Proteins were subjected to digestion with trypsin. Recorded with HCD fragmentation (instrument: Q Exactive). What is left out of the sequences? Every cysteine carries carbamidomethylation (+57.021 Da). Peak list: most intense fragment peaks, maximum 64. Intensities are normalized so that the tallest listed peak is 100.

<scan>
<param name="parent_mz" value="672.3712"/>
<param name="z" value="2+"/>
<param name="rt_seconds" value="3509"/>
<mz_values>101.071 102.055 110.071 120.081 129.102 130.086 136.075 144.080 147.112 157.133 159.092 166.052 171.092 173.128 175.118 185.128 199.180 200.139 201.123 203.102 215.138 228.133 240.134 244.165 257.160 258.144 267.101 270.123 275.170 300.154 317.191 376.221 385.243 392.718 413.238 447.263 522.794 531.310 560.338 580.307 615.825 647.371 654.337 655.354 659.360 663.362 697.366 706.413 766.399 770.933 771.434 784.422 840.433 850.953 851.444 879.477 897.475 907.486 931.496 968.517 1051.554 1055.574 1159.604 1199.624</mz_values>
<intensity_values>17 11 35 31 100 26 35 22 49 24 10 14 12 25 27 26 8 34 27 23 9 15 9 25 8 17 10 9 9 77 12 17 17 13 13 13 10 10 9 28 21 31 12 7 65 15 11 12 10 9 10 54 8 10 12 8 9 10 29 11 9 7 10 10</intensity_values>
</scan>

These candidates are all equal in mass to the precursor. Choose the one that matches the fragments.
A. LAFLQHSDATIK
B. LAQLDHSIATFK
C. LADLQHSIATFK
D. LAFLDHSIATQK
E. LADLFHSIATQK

The peptide is LADLFHSIATQK (E). b and y ion matches: 5 for A, 5 for B, 9 for C, 15 for D and 18 for E.

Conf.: 0.99
Peaks accounted for: 101.071: immonium Q; 110.071: immonium H; 120.081: immonium F; 129.102: y1-H2O; 130.086: y1-NH3; 147.112: y1; 157.133: a2; 173.128: int(SI-CO); 185.128: b2; 201.123: int(SI); 257.160: y2-H2O; 258.144: y2-NH3; 275.170: y2; 300.154: b3; 376.221: y3; 385.243: a4; 392.718: y7^2; 413.238: b4; 522.794: y9^2; 560.338: y5; 580.307: y10^2; 615.825: y11^2; 647.371: y6; 663.362: precursor-H2O^2; 697.366: b6; 784.422: y7; 879.477: b8-H2O; 897.475: b8; 931.496: y8; 968.517: b9; 1051.554: b10-H2O; 1159.604: y10